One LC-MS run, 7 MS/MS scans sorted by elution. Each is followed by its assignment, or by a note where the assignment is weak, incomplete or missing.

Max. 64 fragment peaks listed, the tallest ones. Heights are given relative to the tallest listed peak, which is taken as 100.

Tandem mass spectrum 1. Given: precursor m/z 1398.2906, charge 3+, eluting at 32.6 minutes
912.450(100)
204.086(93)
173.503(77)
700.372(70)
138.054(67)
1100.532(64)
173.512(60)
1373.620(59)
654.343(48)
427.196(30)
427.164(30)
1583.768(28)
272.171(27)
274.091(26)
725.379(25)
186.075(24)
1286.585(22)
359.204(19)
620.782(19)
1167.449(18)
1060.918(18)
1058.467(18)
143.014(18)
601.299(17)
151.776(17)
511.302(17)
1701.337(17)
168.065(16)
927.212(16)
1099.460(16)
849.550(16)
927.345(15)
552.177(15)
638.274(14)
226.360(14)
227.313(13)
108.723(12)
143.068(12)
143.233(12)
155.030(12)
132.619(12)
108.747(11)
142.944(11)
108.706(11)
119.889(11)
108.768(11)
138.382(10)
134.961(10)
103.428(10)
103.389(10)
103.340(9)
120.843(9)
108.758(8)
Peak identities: y2 272.171, y3 359.204, y5 601.299, y6 700.372, y8 912.450, y10 1100.532, y12 1286.585, y13 1373.620, y15 1583.768, b4 654.343, b5 725.379, int NQSP 427.196
Candidate: (tmt)-EGTHATC(cam)ASEEGGTESSESGSSLQPLSADSTPDVNQSPR picked at isotope +1
P(correct): 70%
Could also be: (tmt)-EGTHATC(cam)ASEEGGTESSESGSSLQ(deam)PLSADSTPDVNQSPR [15%]
Measured neutral mass: 4191.850 Da (M+1 peak)

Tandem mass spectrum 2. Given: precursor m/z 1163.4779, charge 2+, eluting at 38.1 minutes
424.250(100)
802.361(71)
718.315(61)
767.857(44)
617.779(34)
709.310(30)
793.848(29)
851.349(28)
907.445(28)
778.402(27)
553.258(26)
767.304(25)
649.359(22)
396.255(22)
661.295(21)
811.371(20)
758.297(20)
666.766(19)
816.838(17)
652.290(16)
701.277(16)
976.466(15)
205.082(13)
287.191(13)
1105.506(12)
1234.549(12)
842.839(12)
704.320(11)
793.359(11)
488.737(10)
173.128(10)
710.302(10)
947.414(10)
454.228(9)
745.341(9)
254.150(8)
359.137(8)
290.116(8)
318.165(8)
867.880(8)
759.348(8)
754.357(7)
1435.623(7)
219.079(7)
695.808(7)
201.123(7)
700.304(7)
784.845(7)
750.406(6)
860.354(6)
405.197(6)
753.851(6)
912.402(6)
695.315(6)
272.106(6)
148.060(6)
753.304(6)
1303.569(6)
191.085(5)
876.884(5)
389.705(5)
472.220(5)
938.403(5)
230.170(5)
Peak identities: y1 148.060, y2 205.082, y3 318.165, y4 405.197, b1 287.191, b2 424.250, b4 649.359, b5 778.402, b6 907.445, b9++ 666.766, b11++ 767.304, b12++ 816.838, b13++ 860.354, b7-H3PO4 976.466, b8-H3PO4 1105.506, b9-H3PO4 1234.549, b9-H3PO4++ 617.779, b10-H3PO4++ 661.295, b10-H2O++ 701.277, b11-H3PO4 1435.623, b11-H3PO4++ 718.315, b11-H2O++ 758.297, b12-H3PO4++ 767.857, b13-H3PO4++ 811.371, b13-H2O++ 851.349, b14-H3PO4++ 876.884, b15-H3PO4++ 912.402, a2 396.255, a5 750.406, int SL-CO 173.128, int SM-CO 191.085, int SL 201.123, int SM 219.079, int SMA-H2O 272.106, int SMA 290.116, cleaved tag 230.170
Candidate: (tmt)-GHPQEES(ph)EESNVSMASLGE
P(correct): 90%
Could also be: -
Explained intensity: 66%; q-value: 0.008; Measured neutral mass: 2324.941 Da; Specificity: one end was not made by the enzyme

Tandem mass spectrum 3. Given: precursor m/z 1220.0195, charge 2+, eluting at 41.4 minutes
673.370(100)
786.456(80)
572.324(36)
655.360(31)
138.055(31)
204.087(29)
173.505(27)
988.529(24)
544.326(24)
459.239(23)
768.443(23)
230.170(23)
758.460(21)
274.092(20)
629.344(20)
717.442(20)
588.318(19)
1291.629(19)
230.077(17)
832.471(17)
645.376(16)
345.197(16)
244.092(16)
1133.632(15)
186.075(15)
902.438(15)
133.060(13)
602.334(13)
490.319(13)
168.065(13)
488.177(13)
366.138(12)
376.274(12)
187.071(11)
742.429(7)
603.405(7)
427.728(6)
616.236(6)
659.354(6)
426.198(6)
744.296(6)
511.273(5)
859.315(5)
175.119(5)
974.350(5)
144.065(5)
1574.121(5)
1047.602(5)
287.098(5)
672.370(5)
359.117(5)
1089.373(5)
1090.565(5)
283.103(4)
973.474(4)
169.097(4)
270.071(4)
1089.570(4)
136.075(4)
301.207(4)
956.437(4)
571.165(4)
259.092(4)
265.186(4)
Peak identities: y1 133.060, b1 345.197, b2 459.239, b3 572.324, b4 673.370, b5 786.456, b6 988.529, b7 1089.570, b9 1291.629, y2-NH3 230.077, y3-NH3 287.098, b4-H2O 655.360, b5-H2O 768.443, a3 544.326, a4 645.376, a5 758.460, int GE 187.071, int DQ 244.092, int QDD 359.117, cleaved tag 230.170, b7 isotope 1090.565
Candidate: (tmt)-DNLTLW(ox)TSDQQDDDGGEGNN
P(correct): 40%
Could also be: none of these [60%]
Measured neutral mass: 2438.024 Da

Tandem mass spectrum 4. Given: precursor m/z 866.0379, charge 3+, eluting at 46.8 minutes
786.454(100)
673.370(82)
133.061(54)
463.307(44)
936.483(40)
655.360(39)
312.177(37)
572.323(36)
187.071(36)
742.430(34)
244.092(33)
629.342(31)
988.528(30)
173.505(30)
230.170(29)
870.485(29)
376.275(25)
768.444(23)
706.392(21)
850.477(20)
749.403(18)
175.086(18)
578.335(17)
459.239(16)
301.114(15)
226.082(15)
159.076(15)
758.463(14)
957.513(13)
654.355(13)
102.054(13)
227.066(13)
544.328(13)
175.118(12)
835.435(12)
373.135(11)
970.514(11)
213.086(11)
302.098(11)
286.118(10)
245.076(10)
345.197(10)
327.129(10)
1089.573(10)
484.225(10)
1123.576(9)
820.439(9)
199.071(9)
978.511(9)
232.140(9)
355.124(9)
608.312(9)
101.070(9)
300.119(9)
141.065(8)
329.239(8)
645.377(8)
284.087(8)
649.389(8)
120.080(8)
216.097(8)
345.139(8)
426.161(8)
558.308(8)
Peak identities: y1 133.061, b1 345.197, b2 459.239, b3 572.323, b4 673.370, b5 786.454, b6 988.528, b7 1089.573, y2-H2O 244.092, y2-NH3 245.076, y3-H2O 301.114, y3-NH3 302.098, b4-H2O 655.360, b5-H2O 768.444, b6-H2O 970.514, a3 544.328, a4 645.377, a5 758.463, int EGDA 373.135, imm(Q) 101.070, imm(E) 102.054, cleaved tag 230.170
Candidate: (tmt)-DNLTLW(ox)TSENQGDEGDAGEGEN
P(correct): 40%
Could also be: none of these [60%]
Measured neutral mass: 2595.092 Da

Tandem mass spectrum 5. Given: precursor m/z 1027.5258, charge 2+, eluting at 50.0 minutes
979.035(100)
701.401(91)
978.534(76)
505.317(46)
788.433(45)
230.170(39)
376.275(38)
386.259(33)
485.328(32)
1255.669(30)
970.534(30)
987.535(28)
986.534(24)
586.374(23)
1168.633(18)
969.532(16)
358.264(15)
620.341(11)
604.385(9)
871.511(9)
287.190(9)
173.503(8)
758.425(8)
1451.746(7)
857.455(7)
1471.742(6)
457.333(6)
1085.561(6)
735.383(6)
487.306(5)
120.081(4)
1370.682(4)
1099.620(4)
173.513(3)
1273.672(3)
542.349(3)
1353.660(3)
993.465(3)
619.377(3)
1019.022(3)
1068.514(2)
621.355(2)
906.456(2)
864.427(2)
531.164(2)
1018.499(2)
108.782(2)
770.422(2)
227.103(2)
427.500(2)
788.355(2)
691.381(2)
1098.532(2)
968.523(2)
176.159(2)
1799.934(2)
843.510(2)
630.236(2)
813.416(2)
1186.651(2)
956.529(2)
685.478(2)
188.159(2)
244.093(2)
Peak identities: y1 376.275, y2 505.317, y3 620.341, y4 691.381, y5 788.433, y7 1068.514, b1 287.190, b2 386.259, b3 485.328, b4 586.374, b5 701.401, b6 758.425, b7 871.511, b8 986.534, b9 1099.620, y2-H2O 487.306, y5-H2O 770.422, y6-H3PO4 857.455, y7-H3PO4 970.534, y8-H3PO4 1085.561, y10-H3PO4 1255.669, y12-H3PO4 1471.742, b8-H2O 968.523, b10-H3PO4 1168.633, b13-H3PO4 1451.746, a2 358.264, a3 457.333, a7 843.510, p-H3PO4++ 978.534, cleaved tag 230.170, p-H3PO4++ isotope 979.035, b8 isotope 987.535
Candidate: (tmt)-GVVTN(deam)GLDLS(ph)PADEK(tmt)
P(correct): 90%
Could also be: -
Explained intensity: 88%; Measured neutral mass: 2053.037 Da

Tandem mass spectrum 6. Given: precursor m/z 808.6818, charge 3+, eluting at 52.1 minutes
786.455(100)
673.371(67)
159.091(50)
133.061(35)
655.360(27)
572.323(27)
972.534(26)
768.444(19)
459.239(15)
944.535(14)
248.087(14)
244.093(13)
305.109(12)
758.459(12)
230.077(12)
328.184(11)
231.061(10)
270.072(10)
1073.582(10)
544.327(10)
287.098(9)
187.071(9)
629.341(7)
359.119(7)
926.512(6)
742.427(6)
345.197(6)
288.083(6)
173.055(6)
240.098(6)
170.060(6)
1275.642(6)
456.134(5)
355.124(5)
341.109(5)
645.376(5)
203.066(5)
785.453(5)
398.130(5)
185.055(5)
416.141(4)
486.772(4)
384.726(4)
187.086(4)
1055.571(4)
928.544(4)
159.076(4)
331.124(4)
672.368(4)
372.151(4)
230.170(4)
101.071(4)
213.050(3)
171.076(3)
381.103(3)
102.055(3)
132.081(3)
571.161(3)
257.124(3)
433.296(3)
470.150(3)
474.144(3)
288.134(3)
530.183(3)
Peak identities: y1 133.061, y2 248.087, y3 305.109, b1 345.197, b2 459.239, b3 572.323, b4 673.371, b5 786.455, b6 972.534, b7 1073.582, b9 1275.642, y2-H2O 230.077, y2-NH3 231.061, y3-H2O 287.098, y3-NH3 288.083, y4-H2O 416.141, y5-NH3 474.144, y6-H2O 530.183, b4-H2O 655.360, b5-H2O 768.444, b7-H2O 1055.571, a3 544.327, a4 645.376, a5 758.459, a6 944.535, int GE-CO 159.076, int DG 173.055, int SD-H2O 185.055, int GE 187.071, int SD 203.066, int DQ 244.093, int QQ 257.124, int WT 288.134, int SDQ 331.124, int QDD 359.119, int DQQ 372.151, imm(Q) 101.071, imm(E) 102.055, imm(W) 159.091, cleaved tag 230.170
Candidate: (tmt)-DNLTLWTSDQQDDDGGEGN(deam)N
P(correct): 85%
Could also be: (tmt)-DNLTLWTSDQQDDDGGEGNN(deam) [10%]
Explained intensity: 83%; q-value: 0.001; Measured neutral mass: 2423.024 Da

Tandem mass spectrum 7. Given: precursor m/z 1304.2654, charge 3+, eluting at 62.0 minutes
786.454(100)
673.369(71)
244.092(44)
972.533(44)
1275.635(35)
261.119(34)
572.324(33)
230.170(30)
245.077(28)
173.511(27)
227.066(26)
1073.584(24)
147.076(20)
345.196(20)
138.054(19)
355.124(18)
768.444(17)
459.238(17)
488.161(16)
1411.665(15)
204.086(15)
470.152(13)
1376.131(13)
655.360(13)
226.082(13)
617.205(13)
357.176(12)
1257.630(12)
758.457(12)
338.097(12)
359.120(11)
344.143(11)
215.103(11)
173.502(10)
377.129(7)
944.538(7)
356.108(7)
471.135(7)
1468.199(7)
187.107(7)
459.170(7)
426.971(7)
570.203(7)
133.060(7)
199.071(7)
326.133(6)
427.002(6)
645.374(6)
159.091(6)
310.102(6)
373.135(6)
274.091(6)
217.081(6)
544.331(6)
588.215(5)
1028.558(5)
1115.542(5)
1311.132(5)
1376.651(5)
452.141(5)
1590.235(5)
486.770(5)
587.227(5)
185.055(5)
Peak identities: y1 147.076, y2 261.119, b1 345.196, b2 459.238, b3 572.324, b4 673.369, b5 786.454, b6 972.533, b7 1073.584, b9 1275.635, b20++ 1376.131, b21++ 1411.665, b22++ 1468.199, y2-NH3 244.092, y3-NH3 373.135, y4-NH3 488.161, y5-NH3 617.205, b4-H2O 655.360, b5-H2O 768.444, b9-H2O 1257.630, a3 544.331, a4 645.374, a5 758.457, a6 944.538, int DV-CO 187.107, int DV 215.103, int ED-CO 217.081, int ED-H2O 227.066, int ED 245.077, int DVE-H2O 326.133, int DVE 344.143, int LQD 357.176, int DEN 359.120, int DVED 459.170, imm(W) 159.091, cleaved tag 230.170
Candidate: (tmt)-DNLTLWTSDMQGDGEEQN(deam)K(tmt)EALQDVEDENQ
P(correct): 40%
Could also be: (tmt)-DNLTLWTSDMQGDGEEQ(deam)NK(tmt)EALQDVEDENQ [20%]; (tmt)-DNLTLWTSDMQ(deam)GDGEEQNK(tmt)EALQDVEDENQ [20%]; none of these [20%]
Measured neutral mass: 3909.774 Da

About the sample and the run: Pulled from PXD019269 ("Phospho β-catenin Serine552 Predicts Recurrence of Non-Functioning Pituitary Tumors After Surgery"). The material is from Homo sapiens. Sample details: material: pituitary tumour tissue; clinical group: non-functioning pituitary tumour; extract: TiO2 phosphopeptide enrichment; tmt channels: non-invasive/non-recurrent (126), invasive (127, 129), recurrent (130); fraction: bRPLC fraction 12. The sample was digested using trypsin. Measured on LTQ Orbitrap (HCD).